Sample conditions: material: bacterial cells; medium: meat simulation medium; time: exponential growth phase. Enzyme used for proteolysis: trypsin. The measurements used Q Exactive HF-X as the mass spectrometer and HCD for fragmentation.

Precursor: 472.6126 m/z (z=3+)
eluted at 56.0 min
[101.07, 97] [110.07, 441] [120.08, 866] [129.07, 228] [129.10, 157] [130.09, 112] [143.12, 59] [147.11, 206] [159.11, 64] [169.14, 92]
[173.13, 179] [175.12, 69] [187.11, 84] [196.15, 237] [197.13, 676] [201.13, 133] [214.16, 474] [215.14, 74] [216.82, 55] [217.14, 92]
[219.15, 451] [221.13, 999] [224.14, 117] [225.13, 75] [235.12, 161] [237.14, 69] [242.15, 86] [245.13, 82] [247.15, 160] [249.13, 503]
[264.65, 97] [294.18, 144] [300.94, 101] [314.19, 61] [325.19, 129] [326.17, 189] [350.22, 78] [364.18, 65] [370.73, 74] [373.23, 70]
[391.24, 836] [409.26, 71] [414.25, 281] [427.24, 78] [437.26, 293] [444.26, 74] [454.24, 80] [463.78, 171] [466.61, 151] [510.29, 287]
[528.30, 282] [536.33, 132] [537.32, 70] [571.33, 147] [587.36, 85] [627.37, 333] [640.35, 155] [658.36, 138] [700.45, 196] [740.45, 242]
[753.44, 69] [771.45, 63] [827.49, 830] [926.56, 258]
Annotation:
y(1) 147.11
y(2) 294.18
y(3) 391.24
y(4) 528.30
y(4)^2 264.65
y(5) 627.37
y(5)^2 314.19
y(6) 740.45
y(6)^2 370.73
y(7) 827.49
y(7)^2 414.25
y(8) 926.56
y(8)^2 463.78
y(9)^2 537.32
b(2) 242.15
y(1)-18 129.10
y(1)-17 130.09
y(3)-18 373.23
y(4)-18 510.29
b(2)-18 224.14
b(2)-17 225.13
b(3)-18 325.19
b(3)-17 326.17
b(5)-18 571.33
b(6)-18 658.36
b(7)-18 771.45
a(1) 101.07
a(2) 214.16
precursor-18^3 466.61
int. VS-28 159.11
int. SL-28 173.13
int. VS 187.11
int. IT-18 197.13
int. SL 201.13
int. IT 215.14
int. PF-28 217.14
int. FV-28 219.15
int. TF-28 221.13
int. HP 235.12
int. VH 237.14
int. PF 245.13
int. FV 247.15
int. TF 249.13
int. LVH 350.22
int. SLVH 437.26
imm H 110.07
imm F 120.08
Assignment: QITFVSLVHPFK
Match confidence: very high
Lower-ranked matches: none found
Monoisotopic mass: 1414.7973 Da
Share of listed intensity explained: 86%
Bonds covered: 10 of 11
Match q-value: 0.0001
Order not fixed by the main ion series: Q1-I2